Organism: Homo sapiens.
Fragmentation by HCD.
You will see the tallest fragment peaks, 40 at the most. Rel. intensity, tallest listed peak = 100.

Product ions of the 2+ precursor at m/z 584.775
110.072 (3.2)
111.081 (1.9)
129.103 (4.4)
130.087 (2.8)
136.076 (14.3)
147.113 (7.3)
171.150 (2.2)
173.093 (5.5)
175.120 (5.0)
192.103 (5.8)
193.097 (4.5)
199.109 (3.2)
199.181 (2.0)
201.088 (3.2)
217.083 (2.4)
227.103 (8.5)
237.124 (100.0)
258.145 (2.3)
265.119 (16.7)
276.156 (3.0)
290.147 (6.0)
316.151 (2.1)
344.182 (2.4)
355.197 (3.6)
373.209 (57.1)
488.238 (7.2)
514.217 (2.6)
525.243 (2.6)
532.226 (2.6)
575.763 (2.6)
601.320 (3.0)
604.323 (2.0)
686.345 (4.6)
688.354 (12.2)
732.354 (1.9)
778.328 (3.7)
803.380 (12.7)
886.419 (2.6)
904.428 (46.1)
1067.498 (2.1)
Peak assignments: 147.113 (y1 +K) | 276.156 (y2 +E) | 373.209 (y3 +P) | 488.238 (y4 +D) | 601.320 (y5 +L) | 688.354 (y6 +S) | 803.380 (y7 +D) | 904.428 (y8 +T) | 1067.498 (y9 +Y) | 265.119 (b2 +TY) | 129.103 (y1-H2O) | 130.087 (y1-NH3) | 258.145 (y2-H2O) | 355.197 (y3-H2O) | 886.419 (y8-H2O) | 525.243 (y9-H2O 2+) | 778.328 (b7-H2O) | 237.124 (a2) | 575.763 (parent-H2O 2+) | 199.109 (int(PE-CO)) | 217.083 (int(TD)) | 227.103 (int(PE)) | 316.151 (int(DSL)) | 136.076 (imm(Y))
Match: TYTDSLDPEK - near certain, 99%
Mods: none
Molecular formula: C50H77N11O21
Theoretical neutral mass: 1167.5295 Da
Explained intensity: 85%
Backbone bonds with an ion: 9 of 9
From protein: Gametocyte-specific factor 1 (GTSF1, Q8WW33)
Organism: Homo sapiens
Neutral mass: 1167.535 Da
Residues the ladder does not order: none